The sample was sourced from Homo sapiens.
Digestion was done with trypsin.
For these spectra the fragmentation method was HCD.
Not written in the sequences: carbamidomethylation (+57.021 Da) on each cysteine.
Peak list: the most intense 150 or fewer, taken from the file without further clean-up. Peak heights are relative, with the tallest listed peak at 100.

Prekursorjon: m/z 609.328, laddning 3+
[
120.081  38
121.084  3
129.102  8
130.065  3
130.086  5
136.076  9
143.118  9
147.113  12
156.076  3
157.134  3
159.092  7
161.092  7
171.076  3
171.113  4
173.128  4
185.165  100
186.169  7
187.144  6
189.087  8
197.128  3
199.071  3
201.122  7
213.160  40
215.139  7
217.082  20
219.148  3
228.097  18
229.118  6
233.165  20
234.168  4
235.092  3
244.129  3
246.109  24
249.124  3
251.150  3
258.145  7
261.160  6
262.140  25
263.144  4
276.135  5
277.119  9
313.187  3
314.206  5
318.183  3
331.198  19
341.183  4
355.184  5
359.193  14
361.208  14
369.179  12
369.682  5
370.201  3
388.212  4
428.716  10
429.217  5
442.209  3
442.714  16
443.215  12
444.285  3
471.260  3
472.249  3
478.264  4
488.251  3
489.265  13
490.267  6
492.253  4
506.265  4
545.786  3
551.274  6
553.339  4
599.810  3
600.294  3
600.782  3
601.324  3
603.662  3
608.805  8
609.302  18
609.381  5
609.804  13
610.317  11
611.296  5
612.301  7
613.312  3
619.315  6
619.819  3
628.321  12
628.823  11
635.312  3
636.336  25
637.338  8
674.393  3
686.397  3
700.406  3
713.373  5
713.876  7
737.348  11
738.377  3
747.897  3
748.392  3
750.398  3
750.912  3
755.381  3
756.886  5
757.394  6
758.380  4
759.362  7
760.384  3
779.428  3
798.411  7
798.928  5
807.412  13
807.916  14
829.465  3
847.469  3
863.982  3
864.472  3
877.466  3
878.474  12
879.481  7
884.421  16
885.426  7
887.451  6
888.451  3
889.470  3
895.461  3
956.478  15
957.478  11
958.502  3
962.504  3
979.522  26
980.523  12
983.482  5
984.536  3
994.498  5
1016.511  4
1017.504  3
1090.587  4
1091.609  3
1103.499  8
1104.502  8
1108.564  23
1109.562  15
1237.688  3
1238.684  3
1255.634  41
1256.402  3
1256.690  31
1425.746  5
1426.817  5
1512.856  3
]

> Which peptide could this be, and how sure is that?
VLTSGIFETK(gg)FQVDK
ID confidence: high
Other contenders: -

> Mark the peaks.
147.113: y1
262.140: y2
361.208: y3
489.265: y4
636.336: y5
878.474: y6
979.522: y7
1108.564: y8
1255.634: y9
628.321: y9++
1425.746: y11
713.373: y11++
756.886: y12++
807.412: y13++
213.160: b2
314.206: b3
129.102: y1-H2O
130.086: y1-NH3
244.129: y2-H2O
471.260: y4-H2O
619.315: y5-NH3
962.504: y7-NH3
545.786: y8-H2O++
798.411: y13-H2O++
553.339: b6-H2O
700.406: b7-H2O
185.165: a2
143.118: int. GI-CO
161.092: int. TS-CO
171.076: int. TS-H2O
171.113: int. GI
187.144: int. LT-CO
189.087: int. TS
197.128: int. LT-H2O
215.139: int. LT
228.097: int. TSG-H2O
233.165: int. IF-CO
246.109: int. TSG
249.124: int. FE-CO
258.145: int. SGI
261.160: int. IF
276.135: int. FQ
277.119: int. FE
318.183: int. GIF
359.193: int. LTSG
120.081: F immonium
121.084: F immonium M+1
186.169: a2 M+1
234.168: int. IF-CO M+1
263.144: y2 M+1
490.267: y4 M+1
628.823: y9++ M+1
637.338: y5 M+1
713.876: y11++ M+1
757.394: y12++ M+1
807.916: y13++ M+1
879.481: y6 M+1
980.523: y7 M+1
1109.562: y8 M+1

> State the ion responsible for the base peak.
Ion: a2. m/z: 185.165. Corresponds to the first 2 residues (VL), charge 1+, minus CO.

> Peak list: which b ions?
b2 and b3.

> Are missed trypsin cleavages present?
None.

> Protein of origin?
Guanine nucleotide-binding protein G(s) subunit alpha isoforms short (GNAS, P63092), residues 202 to 216.